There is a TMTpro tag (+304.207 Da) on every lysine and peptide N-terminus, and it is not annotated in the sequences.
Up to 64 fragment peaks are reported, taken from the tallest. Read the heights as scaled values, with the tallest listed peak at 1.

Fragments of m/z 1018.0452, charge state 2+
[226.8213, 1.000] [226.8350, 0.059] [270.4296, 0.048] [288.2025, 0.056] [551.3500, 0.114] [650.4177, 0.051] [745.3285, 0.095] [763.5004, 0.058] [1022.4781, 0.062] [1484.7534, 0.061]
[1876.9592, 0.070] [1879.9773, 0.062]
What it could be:
- FVVLYSPSYGQVSER (confidence 0.90)
Formula: C88[13C]7H144N20[15N]2O27
Calculated monoisotopic mass: 2034.0747 Da
Mass error: +0.6 ppm
Cleavages seen: 4 of 14
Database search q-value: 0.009
Protein: 7-carboxy-7-deazaguanine synthase (queE, Q6MRN5)
Stretches of unproven order: F1-V2, Y5-S6, P7-R15
Interpreted peaks:
551.3500  b2+
650.4177  b3+
763.5004  b4+
1022.4781  y9+

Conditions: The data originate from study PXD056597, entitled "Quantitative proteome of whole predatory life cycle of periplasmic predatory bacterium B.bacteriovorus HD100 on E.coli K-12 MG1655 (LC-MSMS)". Source organism: Bdellovibrio bacteriovorus HD100. Sample details: strain: HD100 and K-12 MG1655; material: cell pellet; genotype: wild type; medium: Ca/HEPES buffer. The protease used was trypsin. Acquired on Orbitrap Fusion Lumos.